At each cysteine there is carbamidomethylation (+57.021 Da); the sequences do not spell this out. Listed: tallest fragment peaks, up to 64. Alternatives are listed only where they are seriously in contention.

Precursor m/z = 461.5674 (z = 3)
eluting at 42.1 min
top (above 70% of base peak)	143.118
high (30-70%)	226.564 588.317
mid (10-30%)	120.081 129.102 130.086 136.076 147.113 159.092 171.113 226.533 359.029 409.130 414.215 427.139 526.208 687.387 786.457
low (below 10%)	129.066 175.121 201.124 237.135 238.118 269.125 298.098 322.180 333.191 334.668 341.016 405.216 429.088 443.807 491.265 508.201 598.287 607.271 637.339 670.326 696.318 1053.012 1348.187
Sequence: GLECHVVPTGWK, probability 99%
Formula: C62H95N17O17S | Explained intensity: 59% | Cleavages seen: 7 of 11 | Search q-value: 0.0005 | Stretches of unproven order: G1-L2, E3-H5, T9-G10
Peaks accounted for:
143.118  a2
588.317  y5
147.113  y1
129.102  y1-H2O
159.092  imm W
171.113  b2
687.387  y6
427.139  internal-ECH
130.086  y1-NH3
786.457  y7
409.130  internal-ECH-H2O
526.208  internal-ECHV
491.265  y4
696.318  b6
598.287  y10-NH3 2+
333.191  y2
237.135  internal-HV
298.098  internal-CH

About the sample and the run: The origin of the sample is Fomitopsis pinicola. Proteolytic enzyme: trypsin. Instrument used: Orbitrap Exploris 480.